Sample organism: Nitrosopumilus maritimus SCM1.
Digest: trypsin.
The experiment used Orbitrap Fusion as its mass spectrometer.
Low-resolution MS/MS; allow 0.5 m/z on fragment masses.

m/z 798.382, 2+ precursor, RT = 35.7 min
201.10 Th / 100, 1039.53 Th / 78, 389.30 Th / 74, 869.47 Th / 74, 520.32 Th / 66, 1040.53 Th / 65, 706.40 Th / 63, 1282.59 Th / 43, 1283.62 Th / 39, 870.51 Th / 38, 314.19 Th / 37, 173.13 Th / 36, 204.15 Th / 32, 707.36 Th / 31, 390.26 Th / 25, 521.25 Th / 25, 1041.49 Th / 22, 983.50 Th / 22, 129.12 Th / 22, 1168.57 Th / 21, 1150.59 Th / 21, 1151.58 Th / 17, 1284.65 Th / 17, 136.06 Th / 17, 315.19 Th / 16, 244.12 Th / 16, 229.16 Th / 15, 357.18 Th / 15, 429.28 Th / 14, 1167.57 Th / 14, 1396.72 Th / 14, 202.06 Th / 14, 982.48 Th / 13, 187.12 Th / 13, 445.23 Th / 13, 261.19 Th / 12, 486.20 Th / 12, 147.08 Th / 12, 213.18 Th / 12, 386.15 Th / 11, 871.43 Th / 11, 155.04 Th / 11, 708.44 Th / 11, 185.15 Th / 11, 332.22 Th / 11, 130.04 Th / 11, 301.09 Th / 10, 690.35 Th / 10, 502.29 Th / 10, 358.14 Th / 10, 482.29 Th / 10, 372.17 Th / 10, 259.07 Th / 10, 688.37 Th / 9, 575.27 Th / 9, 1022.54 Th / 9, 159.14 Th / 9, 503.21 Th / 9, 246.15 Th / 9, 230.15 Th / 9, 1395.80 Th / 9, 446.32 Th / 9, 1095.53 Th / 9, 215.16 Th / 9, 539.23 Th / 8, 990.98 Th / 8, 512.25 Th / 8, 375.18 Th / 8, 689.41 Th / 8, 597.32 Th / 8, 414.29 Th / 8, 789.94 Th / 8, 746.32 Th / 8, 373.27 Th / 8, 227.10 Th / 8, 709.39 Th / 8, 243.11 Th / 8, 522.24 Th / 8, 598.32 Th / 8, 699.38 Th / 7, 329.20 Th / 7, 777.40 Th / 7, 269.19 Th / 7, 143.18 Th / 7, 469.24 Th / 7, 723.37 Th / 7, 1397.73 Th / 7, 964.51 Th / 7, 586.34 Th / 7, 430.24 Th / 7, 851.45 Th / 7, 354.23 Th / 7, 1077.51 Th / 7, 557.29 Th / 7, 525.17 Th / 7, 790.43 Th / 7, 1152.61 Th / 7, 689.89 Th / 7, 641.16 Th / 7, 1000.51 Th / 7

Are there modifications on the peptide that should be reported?
No, none.

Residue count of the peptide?
A total of 14 residues.

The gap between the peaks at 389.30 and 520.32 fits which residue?
Measured gap 131.02 versus residue mass 131.04: a match to methionine (M).

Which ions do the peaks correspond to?
129.12 y_1-H2O+ | 136.06 immonium Y | 147.08 y_1+ | 159.14 immonium W | 173.13 a_2+ | 187.12 y_2-NH3+ | 201.10 b_2+ | 204.15 y_2+ | 314.19 b_3+ | 332.22 y_3+ | 372.17 y_4-NH3+ | 389.30 y_4+ | 390.26 y_4+ iso1 | 429.28 b_4+ | 502.29 y_5-H2O+ | 520.32 y_5+ | 521.25 y_5+ iso1 | 539.23 b_5-H2O+ | 557.29 b_5+ | 586.34 a_6+ | 597.32 b_6-NH3+ | 688.37 y_6-H2O+ | 699.38 a_7+ | 706.40 y_6+ | 707.36 y_6+ iso1 | 851.45 y_7-H2O+ | 869.47 y_7+ | 870.51 y_7+ iso1 | 964.51 y_8-H2O+ | 982.48 y_8+ | 1022.54 y_9-NH3+ | 1039.53 y_9+ | 1040.53 y_9+ iso1 | 1150.59 y_10-NH3+ | 1151.58 y_10-NH3+ iso1 | 1167.57 y_10+ | 1282.59 y_11+ | 1283.62 y_11+ iso1 | 1395.80 y_12+

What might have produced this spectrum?
AELDQGLYWMGQGK
Match confidence: 99%

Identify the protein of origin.
Alcohol dehydrogenase zinc-binding domain protein (Nmar_1622, A9A640), residues 308 to 321.